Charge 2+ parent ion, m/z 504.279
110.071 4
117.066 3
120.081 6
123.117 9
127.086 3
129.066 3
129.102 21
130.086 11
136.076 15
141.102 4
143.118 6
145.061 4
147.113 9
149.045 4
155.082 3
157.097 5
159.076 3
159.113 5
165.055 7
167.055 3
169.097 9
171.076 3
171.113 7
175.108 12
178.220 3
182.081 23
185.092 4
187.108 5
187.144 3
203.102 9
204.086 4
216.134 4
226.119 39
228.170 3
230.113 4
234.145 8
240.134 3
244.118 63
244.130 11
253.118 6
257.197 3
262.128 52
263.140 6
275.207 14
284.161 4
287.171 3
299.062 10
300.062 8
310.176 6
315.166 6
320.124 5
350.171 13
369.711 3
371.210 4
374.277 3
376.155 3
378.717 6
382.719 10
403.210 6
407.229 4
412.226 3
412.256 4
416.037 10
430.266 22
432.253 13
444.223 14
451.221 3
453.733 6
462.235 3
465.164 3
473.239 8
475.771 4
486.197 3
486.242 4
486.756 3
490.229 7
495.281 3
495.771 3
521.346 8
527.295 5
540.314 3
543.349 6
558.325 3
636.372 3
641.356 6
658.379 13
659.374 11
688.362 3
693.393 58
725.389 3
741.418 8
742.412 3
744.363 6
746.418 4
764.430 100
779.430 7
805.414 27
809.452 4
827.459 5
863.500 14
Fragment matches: {"y7": 764.430, "y6": 693.393, "b3-H2O": 226.119, "y1-H2O": 129.102, "y2": 275.207, "y8": 863.500, "y8^2": 432.253, "b3": 244.130, "y1-NH3": 130.086, "y7^2": 382.719, "y1": 147.113, "y4": 521.346, "F immonium": 120.081, "b4": 315.166, "y5-NH3^2": 310.176, "internal GDF": 320.124, "b2": 145.061, "a3": 216.134, "y7-H2O": 746.418, "y9^2": 475.771, "y3": 374.277, "a4": 287.171, "y5": 636.372, "a2": 117.066, "precursor-NH3^2": 495.771, "y2-H2O": 257.197}
Call: GSVAGDFVKK
Certainty: firm
Molecular formula: C45H74N12O14; Share of listed intensity explained: 39%; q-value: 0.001; Taxon: Homo sapiens; Observed mass: 1006.543 Da
Likely also present: TQKTVTPAY (2+, m/z 504.77): y1 182.081, b2 230.113, y2 253.118, y3 350.171, y4 451.221, b5 558.325, b6 659.374, y7 779.430, b8 827.459

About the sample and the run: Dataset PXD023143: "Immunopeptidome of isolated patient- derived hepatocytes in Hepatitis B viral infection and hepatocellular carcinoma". Biological source: Homo sapiens. The peptides were measured without protease digestion. Tandem mass spectra were obtained on Orbitrap Fusion Lumos by means of HCD fragmentation.